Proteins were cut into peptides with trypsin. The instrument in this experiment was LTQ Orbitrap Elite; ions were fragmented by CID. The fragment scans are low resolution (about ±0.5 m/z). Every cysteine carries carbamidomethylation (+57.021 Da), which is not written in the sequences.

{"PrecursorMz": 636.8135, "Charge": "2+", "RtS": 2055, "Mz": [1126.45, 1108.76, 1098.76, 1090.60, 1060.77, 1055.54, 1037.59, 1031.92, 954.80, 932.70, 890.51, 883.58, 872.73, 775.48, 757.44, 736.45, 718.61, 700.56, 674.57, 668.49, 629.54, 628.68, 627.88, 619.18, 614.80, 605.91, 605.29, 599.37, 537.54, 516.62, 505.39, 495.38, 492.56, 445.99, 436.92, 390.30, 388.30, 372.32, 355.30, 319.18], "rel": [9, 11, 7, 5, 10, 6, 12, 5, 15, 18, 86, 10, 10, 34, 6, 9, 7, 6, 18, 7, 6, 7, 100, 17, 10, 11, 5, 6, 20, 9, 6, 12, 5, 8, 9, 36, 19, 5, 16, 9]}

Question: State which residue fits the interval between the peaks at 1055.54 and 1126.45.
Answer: The residue mass of alanine (A) is 71.04, which matches the gap of 70.91.

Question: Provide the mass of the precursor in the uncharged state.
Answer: 1271.612 Da, from (m/z − 1.00728) × 2.

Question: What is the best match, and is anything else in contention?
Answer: (-17.03)-QTAVDTHFATAK, probability 99%

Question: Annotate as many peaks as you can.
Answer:
319.18,y3
355.30,a4
372.32,y4-H2O
388.30,y7++
390.30,y4
436.92,y8-H2O++
445.99,y8++
495.38,y9++
537.54,y5
599.37,b6
627.88,prec-H2O++
674.57,y6
718.61,b7-H2O
736.45,b7
757.44,y7-H2O
775.48,y7
883.58,b8
890.51,y8
1037.59,b10-H2O
1055.54,b10
1060.77,y10
1098.76,a11
1108.76,b11-H2O
1126.45,b11

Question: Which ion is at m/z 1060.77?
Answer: The ion observed at m/z 1060.77 is y10. It represents the last 10 residues (AVDTHFATAK), charge 1+.

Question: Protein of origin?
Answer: TSK-associating protein 1 (TSA1, F4ICX9), residues 658 to 669 (not unique: other genes encoding it, 3).